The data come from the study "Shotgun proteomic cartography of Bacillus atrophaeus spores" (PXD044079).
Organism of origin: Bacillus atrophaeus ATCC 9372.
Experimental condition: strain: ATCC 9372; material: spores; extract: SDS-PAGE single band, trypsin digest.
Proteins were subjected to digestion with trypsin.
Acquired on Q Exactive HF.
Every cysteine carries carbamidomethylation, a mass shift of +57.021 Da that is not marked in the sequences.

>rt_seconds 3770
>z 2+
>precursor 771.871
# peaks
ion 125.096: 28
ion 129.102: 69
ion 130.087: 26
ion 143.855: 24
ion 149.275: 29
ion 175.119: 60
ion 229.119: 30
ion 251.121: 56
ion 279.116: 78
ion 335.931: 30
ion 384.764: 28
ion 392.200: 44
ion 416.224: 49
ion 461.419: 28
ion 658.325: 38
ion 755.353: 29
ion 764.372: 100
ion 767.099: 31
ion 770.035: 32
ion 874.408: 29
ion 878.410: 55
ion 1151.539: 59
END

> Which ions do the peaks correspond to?
764.372 -> y_7 | 279.116 -> b_2 | 175.119 -> y_1 | 1151.539 -> y_10 | 251.121 -> a_2 | 878.410 -> y_8 | 416.224 -> y_4 | 392.200 -> b_3

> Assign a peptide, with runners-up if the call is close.
MFILCNPHNPSGR (confidence 99%)

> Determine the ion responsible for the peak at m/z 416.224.
m/z 416.224: y_4, the last 4 residues (PSGR), charge 1+.